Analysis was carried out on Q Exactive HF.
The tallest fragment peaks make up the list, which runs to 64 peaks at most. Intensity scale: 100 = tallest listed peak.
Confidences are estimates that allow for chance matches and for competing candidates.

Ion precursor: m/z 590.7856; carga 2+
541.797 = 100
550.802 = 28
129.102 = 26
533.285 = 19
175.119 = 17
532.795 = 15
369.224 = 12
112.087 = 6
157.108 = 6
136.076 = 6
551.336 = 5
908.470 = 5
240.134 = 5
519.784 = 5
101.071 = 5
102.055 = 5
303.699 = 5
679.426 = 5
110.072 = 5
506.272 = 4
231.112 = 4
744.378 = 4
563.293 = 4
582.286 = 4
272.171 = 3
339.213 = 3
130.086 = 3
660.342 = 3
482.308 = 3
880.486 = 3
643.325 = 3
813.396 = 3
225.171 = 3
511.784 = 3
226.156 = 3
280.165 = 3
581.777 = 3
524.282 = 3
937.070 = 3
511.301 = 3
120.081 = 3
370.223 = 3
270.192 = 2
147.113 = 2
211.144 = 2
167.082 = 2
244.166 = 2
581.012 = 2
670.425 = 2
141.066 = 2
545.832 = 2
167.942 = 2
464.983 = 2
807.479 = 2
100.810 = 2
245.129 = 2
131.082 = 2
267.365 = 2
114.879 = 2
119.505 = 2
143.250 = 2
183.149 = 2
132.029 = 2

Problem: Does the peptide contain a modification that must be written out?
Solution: Yes - phosphorylation on S3.

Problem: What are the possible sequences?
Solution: RLS[Phospho]THSPFR (prob. 0.95)

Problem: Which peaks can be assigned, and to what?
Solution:
precursor-H3PO4^2	541.797
y1	175.119
immonium R-NH3	112.087
y1-H2O	157.108
b8-H3PO4	908.470
immonium H	110.072
y4	506.272
y6	744.378
precursor-H2O^2 iso1	582.286
b3-H3PO4	339.213
y5	643.325
y7-H3PO4	813.396
precursor-H2O^2	581.777
immonium F	120.081
b2	270.192
y4-NH3^2	245.129

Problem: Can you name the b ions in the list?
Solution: b2.

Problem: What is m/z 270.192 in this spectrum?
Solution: At m/z 270.192 the ion is b2, which denotes the first 2 residues (RL), charge 1+.

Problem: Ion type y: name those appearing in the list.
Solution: y1, y4, y5 and y6.